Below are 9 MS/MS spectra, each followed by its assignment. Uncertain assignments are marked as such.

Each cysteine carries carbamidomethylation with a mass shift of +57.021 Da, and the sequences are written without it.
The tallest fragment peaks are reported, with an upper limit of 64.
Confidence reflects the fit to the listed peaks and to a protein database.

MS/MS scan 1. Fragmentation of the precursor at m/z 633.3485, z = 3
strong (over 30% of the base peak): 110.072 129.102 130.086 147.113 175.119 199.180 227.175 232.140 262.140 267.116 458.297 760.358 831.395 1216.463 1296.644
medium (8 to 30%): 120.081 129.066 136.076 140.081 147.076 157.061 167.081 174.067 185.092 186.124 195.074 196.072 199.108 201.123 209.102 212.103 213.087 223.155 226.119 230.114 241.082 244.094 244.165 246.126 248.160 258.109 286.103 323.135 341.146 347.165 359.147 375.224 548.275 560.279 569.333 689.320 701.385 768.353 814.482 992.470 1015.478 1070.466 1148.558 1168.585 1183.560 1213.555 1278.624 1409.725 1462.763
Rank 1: ILAHHGLSHSDQLIIDK selected as M+1
How sure: 99%
Other contenders: n/a
Elemental formula: C84H137N25O25; Calculated monoisotopic mass: 1896.0217 Da
Fragment assignments: 110.072 [imm. H], 147.113 [y1], 129.102 [y1-H2O], 1296.644 [b12], 262.140 [y2], 130.086 [y1-NH3], 199.180 [a2], 227.175 [b2], 1409.725 [b13], 375.224 [y3], 1168.585 [b11], 1462.763 [y13], 1278.624 [b12-H2O]

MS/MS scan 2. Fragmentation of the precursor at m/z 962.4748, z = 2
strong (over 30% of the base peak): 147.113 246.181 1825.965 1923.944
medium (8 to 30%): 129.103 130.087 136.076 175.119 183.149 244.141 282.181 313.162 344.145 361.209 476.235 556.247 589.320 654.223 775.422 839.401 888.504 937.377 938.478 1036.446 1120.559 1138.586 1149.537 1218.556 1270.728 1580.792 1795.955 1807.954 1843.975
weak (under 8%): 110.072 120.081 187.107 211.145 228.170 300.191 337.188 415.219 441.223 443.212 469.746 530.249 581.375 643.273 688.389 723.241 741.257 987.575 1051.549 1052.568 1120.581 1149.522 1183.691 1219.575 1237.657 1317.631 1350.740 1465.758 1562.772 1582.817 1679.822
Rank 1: RSS[Phospho]QDSPVVLSVIDDVK
How sure: 45%
Other contenders: RSS[Phospho]QDSPVVLSVLDDVK - 45%; RS[Phospho]SQDSPVVLSVIDDVK - 5%
Fragment assignments for the first candidate: 246.181 [y2], 147.113 [y1], 1923.944 [precursor], 1036.446 [b9], 129.103 [y1-H2O], 556.247 [b5-H3PO4], 130.087 [y1-NH3], 654.223 [b5], 476.235 [y4], 1580.792 [b15-H3PO4], 361.209 [y3], 589.320 [y5], 775.422 [y7], 937.377 [b8], 282.181 [int. VLS-H2O], 313.162 [b3-H3PO4], 244.141 [b2], 344.145 [int. IDD], 1218.556 [b11-H2O], 1270.728 [y12], 1138.586 [b11-H3PO4], 888.504 [y8], 938.478 [b9-H3PO4], 839.401 [b8-H3PO4], 1149.537 [b10], 741.257 [b6], 1183.691 [y11], 441.223 [b4-H3PO4], 1051.549 [b10-H3PO4], 187.107 [int. SV], 1317.631 [b12-H2O], 987.575 [y9], 723.241 [b6-H2O], 688.389 [y6], 1350.740 [b13-H3PO4], 300.191 [int. VLS], 1237.657 [b12-H3PO4], 1465.758 [b14-H3PO4], 228.170 [y2-H2O], 443.212 [int. VIDD], 415.219 [int. SVID]

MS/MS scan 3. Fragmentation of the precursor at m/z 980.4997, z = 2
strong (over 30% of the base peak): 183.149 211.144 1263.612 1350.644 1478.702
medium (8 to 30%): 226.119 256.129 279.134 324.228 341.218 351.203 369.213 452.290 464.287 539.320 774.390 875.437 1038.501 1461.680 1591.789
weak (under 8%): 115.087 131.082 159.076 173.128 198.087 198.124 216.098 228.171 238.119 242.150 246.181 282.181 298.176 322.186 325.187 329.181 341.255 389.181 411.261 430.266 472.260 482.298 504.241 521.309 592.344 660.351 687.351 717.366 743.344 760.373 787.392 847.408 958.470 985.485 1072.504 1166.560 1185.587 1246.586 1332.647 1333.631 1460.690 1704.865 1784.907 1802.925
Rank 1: SAPLLQSPQYTGGRPQPY
How sure: 99%
Other contenders: n/a
Elemental formula: C88H134N24O27; Calculated monoisotopic mass: 1958.9850 Da
Fragment assignments: 1263.612 [y11], 1350.644 [y12], 211.144 [int. PL], 1478.702 [y13], 183.149 [int. PL-CO], 226.119 [int. PQ], 256.129 [b3], 324.228 [int. PLL], 452.290 [int. PLLQ], 279.134 [y2], 369.213 [b4], 351.203 [b4-H2O], 875.437 [y8], 774.390 [y7], 1038.501 [y9], 1591.789 [y14], 1461.680 [y13-NH3], 341.218 [a4], 539.320 [int. PLLQS], 464.287 [b5-H2O], 482.298 [b5], 238.119 [b3-H2O], 242.150 [int. LQ], 1246.586 [y11-NH3], 1166.560 [y10], 717.366 [y6], 329.181 [int. LQS], 1460.690 [y13-H2O], 216.098 [int. QS], 198.124 [int. PQ-CO], 1784.907 [y16-NH3], 787.392 [y14-H2O(2+)], 504.241 [y4], 592.344 [b6-H2O], 660.351 [y5], 159.076 [b2], 282.181 [int. APL], 389.181 [y3-H2O], 1704.865 [y15], 131.082 [a2], 198.087 [int. QS-H2O]

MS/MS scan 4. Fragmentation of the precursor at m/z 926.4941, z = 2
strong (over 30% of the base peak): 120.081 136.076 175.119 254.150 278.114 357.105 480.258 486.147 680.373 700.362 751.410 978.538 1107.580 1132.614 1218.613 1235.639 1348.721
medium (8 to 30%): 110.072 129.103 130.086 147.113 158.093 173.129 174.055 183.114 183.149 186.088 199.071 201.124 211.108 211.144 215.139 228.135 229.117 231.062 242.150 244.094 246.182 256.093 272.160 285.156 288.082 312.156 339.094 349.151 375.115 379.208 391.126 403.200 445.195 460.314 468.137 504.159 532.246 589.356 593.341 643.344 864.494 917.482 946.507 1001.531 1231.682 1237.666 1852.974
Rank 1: ASIYNAVSVEEVETLVK selected as M+1
How sure: 99%
Other contenders: n/a
Elemental formula: C82H135N19O29; Calculated monoisotopic mass: 1849.9673 Da; Protein's organism: Spodoptera frugiperda
Fragment assignments: 700.362 [y13-NH3(2+)], 254.150 [b3-H2O], 1132.614 [y10], 136.076 [imm. Y], 147.113 [y1], 917.482 [precursor-NH3(2+)], 1231.682 [y11], 349.151 [int. YNA], 129.103 [y1-H2O], 643.344 [y12-NH3(2+)], 460.314 [y4], 532.246 [b5-NH3], 130.086 [y1-NH3], 946.507 [y8], 589.356 [y5], 272.160 [b3], 445.195 [int. SVEE], 246.182 [y2], 285.156 [int. NAV]

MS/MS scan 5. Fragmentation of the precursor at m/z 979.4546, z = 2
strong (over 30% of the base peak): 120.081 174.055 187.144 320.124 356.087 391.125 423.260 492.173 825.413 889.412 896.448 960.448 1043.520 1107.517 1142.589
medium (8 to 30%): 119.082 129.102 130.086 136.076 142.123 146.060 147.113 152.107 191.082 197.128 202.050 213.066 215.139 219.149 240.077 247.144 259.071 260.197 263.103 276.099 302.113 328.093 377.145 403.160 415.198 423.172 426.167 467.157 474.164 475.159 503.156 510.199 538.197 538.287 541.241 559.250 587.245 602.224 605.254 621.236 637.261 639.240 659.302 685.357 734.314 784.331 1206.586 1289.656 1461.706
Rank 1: LTW[Dioxidation]GDFVFAGM[Oxidation]FDYLK
How sure: 50%
Other contenders: LTW[Dioxidation]GDFVFAGM[Oxidation]FDYIK - 40%
Fragment assignments for the first candidate: 1043.520 [y9-CH4SO], 1107.517 [y9], 391.125 [int. W[Dioxidation]GD], 896.448 [y8-CH4SO], 825.413 [y7-CH4SO], 120.081 [imm. F], 423.260 [y3], 187.144 [a2], 1142.589 [y10-CH4SO], 320.124 [int. GDF], 492.173 [int. TW[Dioxidation]GD], 889.412 [y7], 960.448 [y8], 147.113 [y1], 215.139 [b2], 197.128 [b2-H2O], 260.197 [y2], 538.287 [y4], 1289.656 [y11-CH4SO], 1206.586 [y10], 136.076 [imm. Y], 538.197 [int. W[Dioxidation]GDF], 685.357 [y5], 415.198 [b3-H2O], 276.099 [int. AGM[Oxidation]], 130.086 [y1-NH3], 605.254 [b5], 129.102 [y1-H2O], 377.145 [int. TW[Dioxidation]G], 1461.706 [y13-CH4SO], 587.245 [b5-H2O], 426.167 [int. FDY], 423.172 [int. FAGM[Oxidation]], 467.157 [int. GM[Oxidation]FD], 734.314 [b6-H2O]

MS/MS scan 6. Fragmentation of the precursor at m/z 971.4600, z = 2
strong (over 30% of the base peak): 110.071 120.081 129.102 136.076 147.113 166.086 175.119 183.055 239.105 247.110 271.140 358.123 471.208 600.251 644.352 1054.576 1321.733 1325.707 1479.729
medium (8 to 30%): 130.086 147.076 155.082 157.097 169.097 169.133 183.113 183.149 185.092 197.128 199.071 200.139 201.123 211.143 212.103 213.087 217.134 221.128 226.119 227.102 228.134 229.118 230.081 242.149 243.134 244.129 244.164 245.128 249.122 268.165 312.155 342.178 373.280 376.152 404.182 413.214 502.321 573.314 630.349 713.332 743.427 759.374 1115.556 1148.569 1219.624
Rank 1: VM[Oxidation]ESPSFFELDAPVW[Oxidation]R
How sure: 65%
Other contenders: VM[Oxidation]ESPSFFELDAP[Oxidation]VWR - 10%
Fragment assignments for the first candidate: 644.352 [y5], 120.081 [imm. F], 1479.729 [y12], 175.119 [y1], 247.110 [b2], 573.314 [y4], 1148.569 [y9], 376.152 [b3], 183.113 [b2-CH4SO], 312.155 [b3-CH4SO], 759.374 [y6]

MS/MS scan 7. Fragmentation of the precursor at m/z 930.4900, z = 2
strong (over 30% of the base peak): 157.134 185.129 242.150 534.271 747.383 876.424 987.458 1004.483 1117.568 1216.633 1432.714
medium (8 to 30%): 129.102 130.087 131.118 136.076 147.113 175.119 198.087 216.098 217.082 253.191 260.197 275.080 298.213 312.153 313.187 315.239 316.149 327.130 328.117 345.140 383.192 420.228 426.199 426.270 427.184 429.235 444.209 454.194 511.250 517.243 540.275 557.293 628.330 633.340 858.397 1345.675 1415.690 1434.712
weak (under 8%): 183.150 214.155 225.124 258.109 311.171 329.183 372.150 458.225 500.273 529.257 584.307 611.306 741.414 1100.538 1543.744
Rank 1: IALQSEVIQENVNCIK selected as M+2
How sure: 99%
Other contenders: n/a
Elemental formula: C79H136N22O27S; Calculated monoisotopic mass: 1856.9666 Da
Fragment assignments: 185.129 [b2], 1117.568 [y9], 534.271 [y4], 242.150 [int. LQ], 1004.483 [y8], 876.424 [y7], 1216.633 [y10], 987.458 [y8-NH3], 747.383 [y6], 157.134 [a2], 1432.714 [y12], 420.228 [y3], 298.213 [b3], 316.149 [int. SEV], 633.340 [y5], 1345.675 [y11], 147.113 [y1], 313.187 [int. ALQ], 517.243 [y4-NH3], 216.098 [int. QS], 129.102 [y1-H2O], 260.197 [y2], 217.082 [int. SE], 345.140 [int. QSE], 275.080 [int. NC], 130.087 [y1-NH3], 198.087 [int. QS-H2O], 429.235 [int. SEVI], 327.130 [int. QSE-H2O], 426.270 [b4], 444.209 [int. QSEV], 1415.690 [y12-NH3], 1100.538 [y9-NH3], 372.150 [int. QEN], 258.109 [int. QE], 329.183 [int. LQS], 311.171 [int. LQS-H2O], 741.414 [b7], 214.155 [int. LQ-CO], 458.225 [int. LQSE], 1543.744 [y13-NH3]

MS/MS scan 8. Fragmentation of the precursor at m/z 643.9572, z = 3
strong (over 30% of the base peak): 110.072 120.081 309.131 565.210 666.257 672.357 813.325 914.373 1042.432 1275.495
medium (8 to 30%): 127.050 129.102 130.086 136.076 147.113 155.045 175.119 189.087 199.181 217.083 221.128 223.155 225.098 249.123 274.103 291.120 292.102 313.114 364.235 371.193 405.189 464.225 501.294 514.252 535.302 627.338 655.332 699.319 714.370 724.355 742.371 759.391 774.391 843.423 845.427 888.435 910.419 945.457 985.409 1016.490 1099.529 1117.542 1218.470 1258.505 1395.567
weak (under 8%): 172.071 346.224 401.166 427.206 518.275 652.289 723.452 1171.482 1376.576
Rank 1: IINNTVGPGDCHGCPYR
How sure: 40%
Other contenders: n/a
Fragment assignments: 110.072 [imm. H], 1275.495 [y11], 199.181 [a2], 1218.470 [y10], 175.119 [y1], 136.076 [imm. Y], 652.289 [y5]

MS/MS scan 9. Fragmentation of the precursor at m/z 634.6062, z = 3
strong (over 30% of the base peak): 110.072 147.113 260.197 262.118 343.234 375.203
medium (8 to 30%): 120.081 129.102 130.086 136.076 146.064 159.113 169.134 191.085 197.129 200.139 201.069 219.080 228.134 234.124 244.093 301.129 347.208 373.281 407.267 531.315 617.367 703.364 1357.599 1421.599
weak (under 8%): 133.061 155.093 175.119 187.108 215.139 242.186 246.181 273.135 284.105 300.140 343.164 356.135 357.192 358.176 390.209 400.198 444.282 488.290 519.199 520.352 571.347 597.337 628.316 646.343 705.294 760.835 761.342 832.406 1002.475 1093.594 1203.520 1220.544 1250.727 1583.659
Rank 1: MSVYHW[Dioxidation]SM[Oxidation]EGDSTPVK
How sure: 85%
Other contenders: n/a
Elemental formula: C81H120N20O29S2; Calculated monoisotopic mass: 1900.7972 Da
Fragment assignments: 343.234 [y3], 147.113 [y1], 110.072 [imm. H], 129.102 [y1-H2O], 191.085 [a2], 130.086 [y1-NH3], 219.080 [b2], 136.076 [imm. Y], 531.315 [y5], 1357.599 [y12-CH4SO], 703.364 [y7], 201.069 [b2-H2O], 1421.599 [y12], 300.140 [b3-H2O], 832.406 [y8], 1002.475 [y10-CH4SO], 246.181 [y2], 519.199 [int. YHW[Dioxidation]], 444.282 [y4], 1220.544 [y11-CH4SO], 400.198 [int. VYH], 646.343 [y6]

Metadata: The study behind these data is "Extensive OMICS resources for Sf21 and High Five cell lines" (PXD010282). Species in the dataset: Spodoptera frugiperda and Trichoplusia ni. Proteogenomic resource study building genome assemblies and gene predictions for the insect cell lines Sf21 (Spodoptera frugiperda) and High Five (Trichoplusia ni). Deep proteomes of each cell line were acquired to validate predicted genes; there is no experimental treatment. The protease here was trypsin. Fragment peaks have been charge-reduced to 1+ wherever their charge could be determined.